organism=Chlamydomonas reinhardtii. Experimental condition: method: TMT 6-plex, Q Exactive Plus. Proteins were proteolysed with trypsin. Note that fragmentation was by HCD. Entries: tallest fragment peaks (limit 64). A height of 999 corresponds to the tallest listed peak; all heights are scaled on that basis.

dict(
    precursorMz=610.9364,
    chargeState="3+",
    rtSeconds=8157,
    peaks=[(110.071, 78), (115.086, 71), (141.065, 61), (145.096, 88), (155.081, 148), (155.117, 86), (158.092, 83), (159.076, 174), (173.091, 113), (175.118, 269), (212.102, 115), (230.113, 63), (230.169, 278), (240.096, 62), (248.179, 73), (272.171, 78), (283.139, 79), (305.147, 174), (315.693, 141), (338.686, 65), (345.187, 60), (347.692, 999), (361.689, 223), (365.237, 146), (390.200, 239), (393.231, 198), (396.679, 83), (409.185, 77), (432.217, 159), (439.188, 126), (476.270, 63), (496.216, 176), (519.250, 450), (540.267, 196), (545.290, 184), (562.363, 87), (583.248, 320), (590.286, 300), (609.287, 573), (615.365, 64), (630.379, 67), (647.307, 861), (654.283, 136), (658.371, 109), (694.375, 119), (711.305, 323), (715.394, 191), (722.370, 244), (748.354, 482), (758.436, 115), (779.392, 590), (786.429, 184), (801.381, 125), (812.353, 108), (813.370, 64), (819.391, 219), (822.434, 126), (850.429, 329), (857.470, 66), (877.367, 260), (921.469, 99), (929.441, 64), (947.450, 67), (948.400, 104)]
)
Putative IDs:
1) (tmt)-YM(ox)S(ph)IGAATGASSSM(ox)R (confidence 0.99)
Molecular formula: C68[13C]4H121N19[15N]O29PS2
Calculated mass: 1829.7892 Da
Mass error: -1.0 ppm
Backbone bonds with an ion: 11 of 14
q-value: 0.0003
Source protein: Uncharacterized protein (CHLRE_03g168000v5, A0A2K3DWV8)
Position in protein: 283-297
Organism: Chlamydomonas reinhardtii
Neutral mass: 1829.787 Da
Order not shown by the fragments: S3-G5, S13-M14
Peak identities:
y1-NH3 158.092
y1 175.118
internal ATG-H2O 212.102
internal ATG 230.113
whole tag 230.169
y4-NH3++ 240.096
y3-CH4SO 345.187
a1 365.237
b1 393.231
y3 409.185
y4-CH4SO 432.217
b2-CH4SO 476.270
y4 496.216
y5-CH4SO 519.250
b2 540.267
y5 583.248
y6-CH4SO 590.286
b3-H3PO4 609.287
y7-CH4SO 647.307
y6 654.283
y7 711.305
b4-H3PO4 722.370
y8-CH4SO 748.354
b5-H3PO4 779.392
y8 812.353
b5-CH4SO 813.370
y9-CH4SO 819.391
b6-H3PO4 850.429
b5 877.367
b7-H3PO4 921.469
y11-CH4SO 947.450
b6 948.400